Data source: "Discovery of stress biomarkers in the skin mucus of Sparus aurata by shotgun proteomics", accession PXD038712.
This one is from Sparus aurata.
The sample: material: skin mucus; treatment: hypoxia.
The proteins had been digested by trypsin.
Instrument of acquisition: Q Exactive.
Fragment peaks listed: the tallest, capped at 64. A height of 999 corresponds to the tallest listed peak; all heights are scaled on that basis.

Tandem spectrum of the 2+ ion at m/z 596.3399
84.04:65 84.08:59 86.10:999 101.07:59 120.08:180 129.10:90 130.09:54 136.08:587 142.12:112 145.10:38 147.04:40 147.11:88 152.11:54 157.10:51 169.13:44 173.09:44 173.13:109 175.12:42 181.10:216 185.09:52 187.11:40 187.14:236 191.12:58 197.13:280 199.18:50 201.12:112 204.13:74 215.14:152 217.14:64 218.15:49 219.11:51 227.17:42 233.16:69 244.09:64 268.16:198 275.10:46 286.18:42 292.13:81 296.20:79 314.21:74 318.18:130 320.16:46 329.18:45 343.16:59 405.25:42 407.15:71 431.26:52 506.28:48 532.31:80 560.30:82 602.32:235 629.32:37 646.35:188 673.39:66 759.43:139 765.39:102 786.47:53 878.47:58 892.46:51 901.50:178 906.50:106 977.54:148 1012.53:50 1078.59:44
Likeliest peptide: LTAFINTLNGK
Match probability: 0.99
Modified residues: none; Share of listed intensity explained: 53%; Backbone bonds with an ion: 10 of 10; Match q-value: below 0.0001; Protein match: 26S proteasome non-ATPase regulatory subunit 4 (PSMD4, A0A671X0C6); Observed mass: 1190.665 Da; Residues the ladder does not order: none
Assigned peaks: 147.11 (y1 +K) | 204.13 (y2 +G) | 318.18 (y3 +N) | 431.26 (y4 +L) | 532.31 (y5 +T) | 646.35 (y6 +N) | 759.43 (y7 +I) | 906.50 (y8 +F) | 977.54 (y9 +A) | 1078.59 (y10 +T) | 215.14 (b2 +LT) | 286.18 (b3 +A) | 129.10 (y1-H2O) | 130.09 (y1-NH3) | 187.11 (y2-NH3) | 629.32 (y6-NH3) | 197.13 (b2-H2O) | 268.16 (b3-H2O) | 187.14 (a2) | 145.10 (internal TA-CO) | 173.09 (internal TA) | 191.12 (internal AF-CO) | 219.11 (internal AF) | 320.16 (internal TAF) | 329.18 (internal INT) | 84.08 (imm. K-NH3) | 86.10 (imm. L/I) | 120.08 (imm. F)